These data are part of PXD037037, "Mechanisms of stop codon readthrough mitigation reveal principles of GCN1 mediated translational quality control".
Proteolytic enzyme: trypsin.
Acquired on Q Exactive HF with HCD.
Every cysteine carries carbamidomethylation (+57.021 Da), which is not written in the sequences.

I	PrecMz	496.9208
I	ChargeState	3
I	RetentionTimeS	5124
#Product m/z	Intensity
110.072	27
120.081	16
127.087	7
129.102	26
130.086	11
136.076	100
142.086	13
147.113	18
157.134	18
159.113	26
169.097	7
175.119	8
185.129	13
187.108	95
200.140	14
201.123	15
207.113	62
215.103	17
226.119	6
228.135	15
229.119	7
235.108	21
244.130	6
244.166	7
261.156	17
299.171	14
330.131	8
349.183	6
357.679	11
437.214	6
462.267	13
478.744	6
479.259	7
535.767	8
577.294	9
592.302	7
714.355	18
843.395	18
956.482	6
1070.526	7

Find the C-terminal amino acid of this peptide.
Arginine (R).

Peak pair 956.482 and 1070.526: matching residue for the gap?
The step is 114.044; asparagine (N) has residue mass 114.043 and matches it.

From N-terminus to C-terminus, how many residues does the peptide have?
The peptide has 13 residues.

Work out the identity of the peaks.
{"136.08": "imm Y", "207.11": "a2", "110.07": "imm H", "235.11": "b2", "714.36": "y6", "157.13": "int AL-28", "843.40": "y7", "201.12": "int IS", "228.14": "int LN", "299.17": "int ALN", "200.14": "int LN-28", "185.13": "int AL", "462.27": "y4", "357.68": "y6^2", "577.29": "y5", "175.12": "y1", "535.77": "y9^2", "592.30": "y10^2", "1070.53": "y9", "229.12": "int DI", "478.74": "y8^2", "956.48": "y8", "349.18": "y3"}

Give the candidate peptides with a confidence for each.
AYALNIEHDISSR (99%)